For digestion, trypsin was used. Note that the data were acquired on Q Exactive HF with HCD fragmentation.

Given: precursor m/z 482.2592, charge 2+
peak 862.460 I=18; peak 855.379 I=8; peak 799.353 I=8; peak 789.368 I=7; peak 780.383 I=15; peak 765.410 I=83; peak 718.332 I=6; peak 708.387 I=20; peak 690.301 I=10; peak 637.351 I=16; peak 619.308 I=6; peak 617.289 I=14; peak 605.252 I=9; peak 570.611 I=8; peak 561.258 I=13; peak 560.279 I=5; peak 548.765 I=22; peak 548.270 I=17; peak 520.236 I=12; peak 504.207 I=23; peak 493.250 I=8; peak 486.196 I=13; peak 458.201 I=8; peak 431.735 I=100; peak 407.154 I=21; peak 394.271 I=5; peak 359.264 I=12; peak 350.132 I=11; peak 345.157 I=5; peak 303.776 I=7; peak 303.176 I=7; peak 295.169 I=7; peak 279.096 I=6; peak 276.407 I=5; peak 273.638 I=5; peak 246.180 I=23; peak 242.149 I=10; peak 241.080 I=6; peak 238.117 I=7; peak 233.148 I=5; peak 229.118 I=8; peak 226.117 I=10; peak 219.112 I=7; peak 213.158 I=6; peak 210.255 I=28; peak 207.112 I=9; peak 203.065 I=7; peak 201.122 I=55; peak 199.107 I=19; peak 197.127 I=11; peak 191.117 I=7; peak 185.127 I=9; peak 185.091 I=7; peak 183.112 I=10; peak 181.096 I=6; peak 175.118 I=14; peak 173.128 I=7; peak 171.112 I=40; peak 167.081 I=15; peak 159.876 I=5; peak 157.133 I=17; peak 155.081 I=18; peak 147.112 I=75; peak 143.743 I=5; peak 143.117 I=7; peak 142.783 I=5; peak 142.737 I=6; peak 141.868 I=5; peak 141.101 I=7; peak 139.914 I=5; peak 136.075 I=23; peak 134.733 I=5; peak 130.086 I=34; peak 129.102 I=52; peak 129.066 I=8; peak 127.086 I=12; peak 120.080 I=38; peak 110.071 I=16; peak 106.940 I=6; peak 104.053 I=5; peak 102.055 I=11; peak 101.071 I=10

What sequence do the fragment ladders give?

The precursor is at m/z 482.2592, its charge is 2+, and its neutral mass is 962.504 Da.

y series, C-terminal residue first, counted from water plus a proton (19.018):
y1 147.112: +128.094 = K
y2 246.180: +99.068 = V
y3 359.264: +113.084 = L/I
y5 637.351: +278.087 = perhaps D + Y, or M + M(+15.99) (order unknown)
y6 708.387: +71.036 = A
y7 765.410: +57.023 = G
y8 862.460: +97.050 = P
Last y ion to MH+: 101.05 = T

b series, N-terminal end first, starting from the mass of a proton (1.007):
b2 199.107: +198.100 = perhaps P + T (order unknown)
b? 605.252: +406.145 = residues left unassigned
b? 718.332: +113.080 = L/I
Mass difference, last b ion to MH+ minus H2O: 227.17 = perhaps K + V (order unknown)

These singly charged ions give only part of the sequence: TPGA[gap 278.087]LVK. Each L may be isoleucine.

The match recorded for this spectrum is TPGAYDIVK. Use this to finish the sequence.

278.087: YD, 278.090 by calculation
Calculated mass 962.507 Da; observed 962.504 Da.

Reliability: 0.99
Assigned peaks: y1-H2O at 129.102; y1-NH3 at 130.086; imm Y at 136.075; y1 at 147.112; a2 at 171.112; b2-H2O at 181.096; b2 at 199.107; internal-PGA at 226.117; b3-H2O at 238.117; y2 at 246.180; internal-AYD at 350.132; y3 at 359.264; internal-GAYD at 407.154; y8++ at 431.735; internal-PGAYD at 504.207; b6 at 605.252; internal-PGAYDI at 617.289; y5 at 637.351; y6 at 708.387; b7 at 718.332; y7 at 765.410; y8 at 862.460